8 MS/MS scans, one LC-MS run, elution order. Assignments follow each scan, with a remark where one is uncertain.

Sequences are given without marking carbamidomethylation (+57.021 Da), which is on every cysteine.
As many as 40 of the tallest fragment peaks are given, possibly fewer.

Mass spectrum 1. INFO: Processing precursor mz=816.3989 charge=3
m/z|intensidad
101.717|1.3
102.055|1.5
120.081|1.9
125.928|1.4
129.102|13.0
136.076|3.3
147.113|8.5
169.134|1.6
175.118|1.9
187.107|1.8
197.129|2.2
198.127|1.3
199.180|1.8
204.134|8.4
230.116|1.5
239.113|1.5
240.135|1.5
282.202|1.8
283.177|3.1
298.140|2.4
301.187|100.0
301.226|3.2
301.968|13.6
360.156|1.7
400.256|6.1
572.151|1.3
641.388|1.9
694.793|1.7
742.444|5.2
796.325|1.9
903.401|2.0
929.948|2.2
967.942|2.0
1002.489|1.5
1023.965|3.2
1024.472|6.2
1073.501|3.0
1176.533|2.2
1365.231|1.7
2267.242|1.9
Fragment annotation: 147.113 [y1], 204.134 [y2], 301.187 [y3], 400.256 [y4], 641.388 [y6], 742.444 [y7], 187.107 [b2], 796.325 [b14^2+], 903.401 [b16^2+], 1023.965 [b18^2+], 1073.501 [b19^2+], 129.102 [y1-H2O], 283.177 [y3-H2O], 298.140 [b3-H2O], 169.134 [internal VP-CO], 197.129 [internal VP], 102.055 [imm. E], 1024.472 [b18^2+ 13C]
Best candidate: VSEKDSEKGEEDEELTQLVPGK isolated at M+1 (confidence 0.90)
Chemical formula: C102H168N26O43; Calculated monoisotopic mass: 2445.1759 Da; Matched intensity: 77%; Observed mass: 2446.175 Da (M+1 peak)

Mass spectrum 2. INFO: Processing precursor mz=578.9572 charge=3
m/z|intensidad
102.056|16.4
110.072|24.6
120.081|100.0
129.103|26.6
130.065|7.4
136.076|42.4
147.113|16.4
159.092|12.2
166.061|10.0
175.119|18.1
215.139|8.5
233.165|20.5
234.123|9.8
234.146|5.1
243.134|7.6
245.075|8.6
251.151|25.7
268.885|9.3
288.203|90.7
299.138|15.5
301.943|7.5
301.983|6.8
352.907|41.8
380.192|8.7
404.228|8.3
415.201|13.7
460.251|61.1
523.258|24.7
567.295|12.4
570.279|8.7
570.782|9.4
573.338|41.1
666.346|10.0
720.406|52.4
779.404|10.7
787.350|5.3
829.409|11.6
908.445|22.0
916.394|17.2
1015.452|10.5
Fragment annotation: 175.119 [y1], 288.203 [y2], 460.251 [y4], 573.338 [y5], 720.406 [y6], 787.350 [b7], 916.394 [b8], 1015.452 [b9], 102.056 [a1], 245.075 [internal ED], 120.081 [imm. F]
Best candidate: EKIN(+0.98)GEDEVFIGDIR (confidence 0.90)
Chemical formula: C75H119N19O28; Calculated monoisotopic mass: 1733.8472 Da; Precursor mass error: +1.5 ppm; Matched intensity: 49%; Observed mass: 1733.850 Da

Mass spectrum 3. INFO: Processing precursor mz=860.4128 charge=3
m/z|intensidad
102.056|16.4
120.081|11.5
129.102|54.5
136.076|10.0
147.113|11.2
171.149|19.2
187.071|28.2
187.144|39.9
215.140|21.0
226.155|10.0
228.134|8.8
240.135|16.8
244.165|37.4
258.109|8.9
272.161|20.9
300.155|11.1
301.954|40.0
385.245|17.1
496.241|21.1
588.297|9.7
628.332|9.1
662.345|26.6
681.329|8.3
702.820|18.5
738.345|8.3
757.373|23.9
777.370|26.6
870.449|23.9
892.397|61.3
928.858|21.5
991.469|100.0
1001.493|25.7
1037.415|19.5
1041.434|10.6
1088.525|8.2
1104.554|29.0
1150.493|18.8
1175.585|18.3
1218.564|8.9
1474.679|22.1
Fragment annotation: 147.113 [y1], 662.345 [y6], 777.370 [y7], 892.397 [y8], 991.469 [y9], 496.241 [y9^2+], 1104.554 [y10], 1175.585 [y11], 588.297 [y11^2+], 681.329 [y13^2+], 628.332 [b5], 757.373 [b6], 870.449 [b7], 1001.493 [b8], 1088.525 [b9], 1474.679 [b13], 129.102 [y1-H2O], 240.135 [b2-H2O], 187.071 [internal EG], 258.109 [internal EQ], 102.056 [imm. E]
Best candidate: KEEQIEIMSEGEAIVDDGSNKEK isolated at M+1 (confidence 0.50); alternatively KEEQIELMSEGEAIVDDGSNKEK isolated at M+1 (confidence 0.50)
These differ only by I and L, which have the same mass.
Observed mass: 2578.217 Da (M+1 peak)

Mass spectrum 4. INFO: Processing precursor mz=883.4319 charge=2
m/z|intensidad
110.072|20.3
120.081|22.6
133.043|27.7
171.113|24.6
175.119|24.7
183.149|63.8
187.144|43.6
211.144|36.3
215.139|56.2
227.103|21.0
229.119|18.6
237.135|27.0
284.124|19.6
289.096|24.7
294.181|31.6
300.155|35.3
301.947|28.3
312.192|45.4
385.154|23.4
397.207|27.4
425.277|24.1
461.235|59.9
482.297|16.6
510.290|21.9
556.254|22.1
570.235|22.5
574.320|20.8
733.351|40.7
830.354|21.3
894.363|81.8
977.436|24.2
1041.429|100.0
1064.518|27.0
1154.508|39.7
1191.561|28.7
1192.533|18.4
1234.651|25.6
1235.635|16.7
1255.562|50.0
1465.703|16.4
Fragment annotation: 175.119 [y1], 894.363 [y7], 1041.429 [y8], 1154.508 [y9], 1255.562 [y10], 1465.703 [y12], 733.351 [y12^2+], 171.113 [b2], 300.155 [b3], 397.207 [b4], 510.290 [b5], 977.436 [y8-CH4SO], 1191.561 [y10-CH4SO], 482.297 [a5], 284.124 [internal GEP], 294.181 [internal PIT-H2O], 312.192 [internal PIT], 425.277 [internal PITL], 120.081 [imm. F]
Best candidate: LGEPITLFGEQEM(+15.99)ER isolated at M+1 (confidence 0.99)
Chemical formula: C76H121N19O27S; Calculated monoisotopic mass: 1763.8400 Da; Matched intensity: 52%; Observed mass: 1764.849 Da (M+1 peak)

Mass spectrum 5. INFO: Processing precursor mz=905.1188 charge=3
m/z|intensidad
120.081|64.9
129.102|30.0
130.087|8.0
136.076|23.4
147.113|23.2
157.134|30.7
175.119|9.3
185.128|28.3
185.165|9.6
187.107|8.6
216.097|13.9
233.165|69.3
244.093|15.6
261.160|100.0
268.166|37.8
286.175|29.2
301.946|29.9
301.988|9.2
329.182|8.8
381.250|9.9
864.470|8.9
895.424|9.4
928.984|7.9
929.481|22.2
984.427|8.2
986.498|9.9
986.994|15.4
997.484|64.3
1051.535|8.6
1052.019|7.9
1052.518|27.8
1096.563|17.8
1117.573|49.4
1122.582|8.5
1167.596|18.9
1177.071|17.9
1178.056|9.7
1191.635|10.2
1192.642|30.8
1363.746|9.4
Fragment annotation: 147.113 [y1], 1117.573 [y10], 928.984 [y19^2+], 986.498 [y20^2+], 1052.019 [y21^2+], 1177.071 [y23^2+], 261.160 [b2], 129.102 [y1-H2O], 130.087 [y1-NH3], 233.165 [a2], 187.107 [internal VS], 120.081 [imm. F], 136.076 [imm. Y], 929.481 [y19^2+ 13C], 986.994 [y20^2+ 13C], 1052.518 [y21^2+ 13C]
Best candidate: FLVSYMDGGGGIGELVPTKDSDDVLK isolated at M+1 (confidence 0.90)
Chemical formula: C120H190N28O41S; Calculated monoisotopic mass: 2711.3364 Da; Matched intensity: 53%; Observed mass: 2712.335 Da (M+1 peak)

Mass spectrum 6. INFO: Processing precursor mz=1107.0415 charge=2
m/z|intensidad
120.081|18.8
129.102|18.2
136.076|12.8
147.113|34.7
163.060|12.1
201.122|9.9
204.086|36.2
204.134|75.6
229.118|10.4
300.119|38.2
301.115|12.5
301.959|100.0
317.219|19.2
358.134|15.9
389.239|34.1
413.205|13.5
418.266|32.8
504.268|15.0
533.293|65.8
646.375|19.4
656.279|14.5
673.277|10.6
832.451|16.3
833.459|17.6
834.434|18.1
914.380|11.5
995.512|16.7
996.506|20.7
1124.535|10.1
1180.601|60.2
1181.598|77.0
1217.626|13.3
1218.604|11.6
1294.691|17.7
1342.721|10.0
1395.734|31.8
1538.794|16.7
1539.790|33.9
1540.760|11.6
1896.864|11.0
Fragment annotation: 147.113 [y1], 204.134 [y2], 317.219 [y3], 418.266 [y4], 533.293 [y5], 646.375 [y6], 832.451 [y7], 995.512 [y8], 1180.601 [y10], 1538.794 [y14], 673.277 [b7], 129.102 [y1-H2O], 301.115 [internal GNE], 358.134 [internal GGNE], 136.076 [imm. Y], 833.459 [y7 13C], 1181.598 [y10 13C], 1539.790 [y14 13C]
Best candidate: ESVGGNEGSTIGQYWIDTIGK isolated at M+2 (confidence 0.98)
Chemical formula: C96H147N25O35; Calculated monoisotopic mass: 2210.0491 Da; Matched intensity: 54%; Observed mass: 2212.068 Da (M+2 peak)

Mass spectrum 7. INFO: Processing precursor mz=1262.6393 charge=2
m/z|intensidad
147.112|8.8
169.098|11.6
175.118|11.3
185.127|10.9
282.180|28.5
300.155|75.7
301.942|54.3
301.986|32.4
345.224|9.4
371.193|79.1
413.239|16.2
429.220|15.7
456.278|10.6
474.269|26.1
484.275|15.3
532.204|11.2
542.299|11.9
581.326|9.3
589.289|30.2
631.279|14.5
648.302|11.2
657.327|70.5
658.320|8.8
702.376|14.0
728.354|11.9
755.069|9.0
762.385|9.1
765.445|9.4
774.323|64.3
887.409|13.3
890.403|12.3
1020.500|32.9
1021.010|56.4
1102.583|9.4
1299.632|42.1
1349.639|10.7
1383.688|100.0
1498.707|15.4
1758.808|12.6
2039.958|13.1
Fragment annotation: 175.118 [y1], 345.224 [y3], 474.269 [y4], 589.289 [y5], 702.376 [y6], 1383.688 [y13], 1498.707 [y14], 1758.808 [y16], 1020.500 [y19^2+], 185.127 [b2], 300.155 [b3], 413.239 [b4], 484.275 [b5], 581.326 [b6], 765.445 [b8], 456.278 [a5], 282.180 [internal LAP], 371.193 [internal ADLA], 542.299 [internal PAIM(+15.99)L], 657.327 [internal PAIM(+15.99)LD], 1021.010 [y19^2+ 13C]
Best candidate: IADLAPAIM(+15.99)LDPQEGNGVLDEGLR isolated at M+1 (confidence 0.99)
Chemical formula: C108H179N29O38S; Calculated monoisotopic mass: 2522.2687 Da; Matched intensity: 64%; Observed mass: 2523.264 Da (M+1 peak)

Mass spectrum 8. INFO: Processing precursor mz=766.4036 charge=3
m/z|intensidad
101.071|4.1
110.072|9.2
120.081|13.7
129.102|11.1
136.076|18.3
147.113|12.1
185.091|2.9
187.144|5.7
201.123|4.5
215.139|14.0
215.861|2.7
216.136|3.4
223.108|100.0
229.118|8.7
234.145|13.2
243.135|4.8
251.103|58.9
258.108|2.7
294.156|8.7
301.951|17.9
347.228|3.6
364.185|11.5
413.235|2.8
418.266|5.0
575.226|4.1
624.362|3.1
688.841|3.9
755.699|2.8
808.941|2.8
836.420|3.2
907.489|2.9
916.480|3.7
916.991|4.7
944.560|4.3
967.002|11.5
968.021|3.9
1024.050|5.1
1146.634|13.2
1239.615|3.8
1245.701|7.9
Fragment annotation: 147.113 [y1], 234.145 [y2], 347.228 [y3], 418.266 [y4], 944.560 [y8], 1146.634 [y10], 1245.701 [y11], 808.941 [y14^2+], 916.480 [y16^2+], 967.002 [y17^2+], 251.103 [b2], 364.185 [b3], 129.102 [y1-H2O], 216.136 [y2-H2O], 201.123 [y4-NH3^2+], 223.108 [a2], 187.144 [internal IT-CO], 215.139 [internal IT], 243.135 [internal EI], 258.108 [internal QE], 101.071 [imm. Q], 110.072 [imm. H], 136.076 [imm. Y]
Best candidate: SYITSQEEIVAMHYLIALSK isolated at M+1 (confidence 0.99)
Chemical formula: C104H166N24O32S; Calculated monoisotopic mass: 2295.1821 Da; Matched intensity: 77%; Observed mass: 2296.189 Da (M+1 peak)

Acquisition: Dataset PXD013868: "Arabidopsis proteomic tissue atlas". Sample origin: Arabidopsis thaliana. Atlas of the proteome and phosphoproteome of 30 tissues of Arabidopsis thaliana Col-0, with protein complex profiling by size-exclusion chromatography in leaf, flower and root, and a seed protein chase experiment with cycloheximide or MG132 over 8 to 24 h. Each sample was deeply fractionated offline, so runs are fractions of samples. Cleavage enzyme: trypsin. The mass spectrometer used was Q Exactive HF, with HCD as the fragmentation method.